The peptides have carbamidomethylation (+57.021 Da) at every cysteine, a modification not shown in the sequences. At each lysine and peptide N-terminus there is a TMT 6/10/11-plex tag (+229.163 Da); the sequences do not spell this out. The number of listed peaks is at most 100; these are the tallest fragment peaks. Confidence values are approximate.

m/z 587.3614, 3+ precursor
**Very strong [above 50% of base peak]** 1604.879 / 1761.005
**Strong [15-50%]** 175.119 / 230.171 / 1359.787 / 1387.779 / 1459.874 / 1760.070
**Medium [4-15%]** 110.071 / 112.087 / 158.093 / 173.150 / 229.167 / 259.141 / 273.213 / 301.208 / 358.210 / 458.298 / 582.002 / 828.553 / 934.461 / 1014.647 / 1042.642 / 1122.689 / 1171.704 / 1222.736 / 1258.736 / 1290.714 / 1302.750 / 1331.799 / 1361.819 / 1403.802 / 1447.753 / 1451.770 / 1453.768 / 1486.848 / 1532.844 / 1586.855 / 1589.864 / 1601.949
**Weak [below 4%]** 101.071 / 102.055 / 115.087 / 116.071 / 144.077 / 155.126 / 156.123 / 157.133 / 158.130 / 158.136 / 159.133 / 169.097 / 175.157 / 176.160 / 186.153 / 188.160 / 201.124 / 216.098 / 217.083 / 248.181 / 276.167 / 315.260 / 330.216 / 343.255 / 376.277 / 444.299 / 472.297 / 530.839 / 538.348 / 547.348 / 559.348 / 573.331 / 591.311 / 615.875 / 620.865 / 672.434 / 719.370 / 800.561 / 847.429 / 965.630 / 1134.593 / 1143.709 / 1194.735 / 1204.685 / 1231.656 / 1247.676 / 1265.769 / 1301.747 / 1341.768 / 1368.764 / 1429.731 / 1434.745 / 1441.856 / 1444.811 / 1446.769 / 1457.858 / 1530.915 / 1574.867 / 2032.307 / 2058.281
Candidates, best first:
1. IQKHQEHILR, probability 0.90
Formula: C73[13C]8H136N22[15N]2O19; Calculated mass: 1759.0623 Da; Protein match: Transcription intermediary factor 1-beta (TRIM28, Q13263); Position in protein: 338-347; Order not fixed by the main ion series: Q2-H4
Fragment assignments: whole tag at 230.171; y1 at 175.119; precursor at 1760.070; b7 at 1359.787; imm(H) at 110.071; y1-NH3 at 158.093; a7 at 1331.799; imm(R-NH3) at 112.087; b6 at 1222.736; a6 at 1194.735; y4 at 538.348; imm(E) at 102.055; imm(Q) at 101.071; b4 at 965.630; b1 at 343.255; b5++ at 547.348; a1 at 315.260

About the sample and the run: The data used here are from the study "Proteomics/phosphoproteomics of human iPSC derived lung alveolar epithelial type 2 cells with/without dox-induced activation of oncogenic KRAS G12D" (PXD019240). Organism(s): Homo sapiens. Recorded for this sample: strain: iPSC line with NKX2-1 GFP and SFTPC tdTomato reporters; material: iPSC-derived alveolar epithelial type 2 cells; genotype: doxycycline-inducible KRAS G12D in AAVS1; extract: whole proteome; tmt mix: doxycycline vs vehicle. The enzyme used for digestion was trypsin. Measurements were performed with Q Exactive HF-X as the instrument. Peaks come from MaxQuant's processed lists, in which most multiply charged fragments are given as 1+.